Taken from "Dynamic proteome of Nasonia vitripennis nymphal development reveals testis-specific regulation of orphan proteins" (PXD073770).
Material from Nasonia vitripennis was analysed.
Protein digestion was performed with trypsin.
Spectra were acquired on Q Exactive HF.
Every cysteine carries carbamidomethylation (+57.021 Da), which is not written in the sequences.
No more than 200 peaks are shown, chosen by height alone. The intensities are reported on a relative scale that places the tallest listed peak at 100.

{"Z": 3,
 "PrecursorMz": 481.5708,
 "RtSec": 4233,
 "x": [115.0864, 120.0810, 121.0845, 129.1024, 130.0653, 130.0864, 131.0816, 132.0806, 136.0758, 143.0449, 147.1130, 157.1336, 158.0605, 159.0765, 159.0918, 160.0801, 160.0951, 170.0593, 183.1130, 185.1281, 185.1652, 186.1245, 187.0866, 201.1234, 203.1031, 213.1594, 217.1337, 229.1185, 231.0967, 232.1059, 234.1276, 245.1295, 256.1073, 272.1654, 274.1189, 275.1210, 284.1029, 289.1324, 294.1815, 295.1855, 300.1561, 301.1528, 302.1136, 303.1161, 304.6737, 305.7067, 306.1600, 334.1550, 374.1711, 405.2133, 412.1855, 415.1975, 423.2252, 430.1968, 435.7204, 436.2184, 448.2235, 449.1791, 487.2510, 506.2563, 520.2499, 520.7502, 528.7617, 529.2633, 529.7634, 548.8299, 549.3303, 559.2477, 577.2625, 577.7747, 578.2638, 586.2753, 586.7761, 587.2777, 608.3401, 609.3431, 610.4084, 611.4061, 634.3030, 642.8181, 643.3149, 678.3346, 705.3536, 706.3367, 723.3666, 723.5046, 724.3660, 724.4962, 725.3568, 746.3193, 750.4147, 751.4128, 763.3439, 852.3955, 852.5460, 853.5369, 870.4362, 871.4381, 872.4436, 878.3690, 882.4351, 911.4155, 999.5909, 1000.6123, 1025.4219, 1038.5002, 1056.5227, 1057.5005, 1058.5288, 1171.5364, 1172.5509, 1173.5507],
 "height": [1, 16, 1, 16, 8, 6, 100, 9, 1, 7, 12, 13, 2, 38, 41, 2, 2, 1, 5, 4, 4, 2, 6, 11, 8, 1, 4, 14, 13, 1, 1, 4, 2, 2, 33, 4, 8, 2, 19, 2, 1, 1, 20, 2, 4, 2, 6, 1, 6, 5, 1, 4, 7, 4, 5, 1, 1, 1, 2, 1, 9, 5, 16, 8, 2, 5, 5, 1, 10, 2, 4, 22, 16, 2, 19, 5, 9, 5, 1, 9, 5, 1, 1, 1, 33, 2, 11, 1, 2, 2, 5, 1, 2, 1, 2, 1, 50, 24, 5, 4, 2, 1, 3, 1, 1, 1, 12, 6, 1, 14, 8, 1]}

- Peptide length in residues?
  Peptide length = 12 residues.

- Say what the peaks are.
  147.1130  y1
294.1815  y2
423.2252  y3
608.3401  y5
304.6737  y5 2+
723.3666  y6
870.4362  y7
435.7204  y7 2+
1056.5227  y8
528.7617  y8 2+
1171.5364  y9
586.2753  y9 2+
642.8181  y10 2+
678.3346  y11 2+
159.0765  b2
129.1024  y1-H2O
130.0864  y1-NH3
405.2133  y3-H2O
705.3536  y6-H2O
706.3367  y6-NH3
1038.5002  y8-H2O
520.2499  y8-NH3 2+
634.3030  y10-NH3 2+
131.0816  a2
157.1336  internal AI-CO
185.1281  internal AI
186.1245  internal GK
201.1234  internal ID-CO
229.1185  internal ID
274.1189  internal DW-CO
300.1561  internal AID
301.1528  internal DGK
302.1136  internal DW
306.1600  internal WF-CO
334.1550  internal WF
415.1975  internal IDW
430.1968  internal DGKE
449.1791  internal DWF
120.0810  Imm-F
159.0918  Imm-W
121.0845  Imm-F M+1
160.0801  b2 M+1
160.0951  Imm-W M+1
275.1210  internal DW-CO M+1
295.1855  y2 M+1
303.1161  internal DW M+1
436.2184  y7 2+ M+1
520.7502  y8-NH3 2+ M+1
529.2633  y8 2+ M+1
529.7634  y8 2+ M+2
586.7761  y9 2+ M+1
587.2777  y9 2+ M+2
609.3431  y5 M+1
643.3149  y10 2+ M+1
724.3660  y6 M+1
871.4381  y7 M+1
872.4436  y7 M+2

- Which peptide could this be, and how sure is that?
  SAIDWFDGKEFK
Confidence: 99%

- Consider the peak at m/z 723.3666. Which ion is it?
  At m/z 723.3666: y6, corresponding to the last 6 residues (DGKEFK), charge 1+.

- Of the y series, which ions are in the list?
  y1, y2, y3, y5, y6, y7, y8, y9, y10 and y11.

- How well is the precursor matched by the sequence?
  m/z (calc) = 481.5699; error = +1.9 ppm.